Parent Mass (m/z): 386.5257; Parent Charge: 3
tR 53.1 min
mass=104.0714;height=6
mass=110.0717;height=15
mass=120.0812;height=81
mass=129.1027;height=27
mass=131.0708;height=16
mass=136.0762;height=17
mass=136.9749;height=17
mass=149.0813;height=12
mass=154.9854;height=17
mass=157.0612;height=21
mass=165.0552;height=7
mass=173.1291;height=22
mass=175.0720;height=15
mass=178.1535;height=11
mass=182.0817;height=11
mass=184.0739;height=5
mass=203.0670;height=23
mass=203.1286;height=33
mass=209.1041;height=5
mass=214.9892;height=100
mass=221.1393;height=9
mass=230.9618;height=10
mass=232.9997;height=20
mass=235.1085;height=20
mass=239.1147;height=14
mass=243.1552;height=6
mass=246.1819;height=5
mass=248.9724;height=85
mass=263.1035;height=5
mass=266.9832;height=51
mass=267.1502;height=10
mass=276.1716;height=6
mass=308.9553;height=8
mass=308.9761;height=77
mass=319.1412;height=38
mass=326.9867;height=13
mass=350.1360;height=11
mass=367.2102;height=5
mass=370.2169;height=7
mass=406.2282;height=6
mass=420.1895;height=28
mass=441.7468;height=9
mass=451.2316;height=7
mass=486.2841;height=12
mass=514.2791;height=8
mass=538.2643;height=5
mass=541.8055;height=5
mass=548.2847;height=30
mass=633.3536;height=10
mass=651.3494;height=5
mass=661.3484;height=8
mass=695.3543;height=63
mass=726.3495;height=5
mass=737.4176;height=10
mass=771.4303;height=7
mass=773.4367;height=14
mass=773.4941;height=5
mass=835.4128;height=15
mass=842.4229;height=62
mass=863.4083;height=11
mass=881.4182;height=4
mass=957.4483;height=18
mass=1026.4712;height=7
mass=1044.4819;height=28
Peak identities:
mz,ion
110.0717,H immonium
120.0812,F immonium
136.0762,Y immonium
173.1291,a2
182.0817,y1
319.1412,y2
350.1360,int(SDF)
367.2102,int(KTH)
420.1895,y3
514.2791,int(FKTH)
538.2643,int(DFFK)
548.2847,y4
695.3543,y5
842.4229,y6
957.4483,y7
1026.4712,y8-H2O
1044.4819,y8
Peptide call: LSDFFKTHY (99%)
Formula: C56H76N12O15 | Monoisotopic mass: 1156.5553 Da | Precursor error: -0.0 ppm | Intensity explained: 36% | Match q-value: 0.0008 | Protein: FACT complex subunit SSRP1 (SSRP1, Q08945) | Location: 85-93 | Organism: Homo sapiens | Order not shown by the fragments: none

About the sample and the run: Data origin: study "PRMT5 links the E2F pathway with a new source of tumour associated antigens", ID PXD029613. Sample from Homo sapiens. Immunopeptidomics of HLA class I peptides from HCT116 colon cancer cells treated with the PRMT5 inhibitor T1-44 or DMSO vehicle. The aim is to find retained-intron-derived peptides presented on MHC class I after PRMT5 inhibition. Prep note: protease digestion skipped. What were the spectra measured on? Orbitrap Fusion Lumos.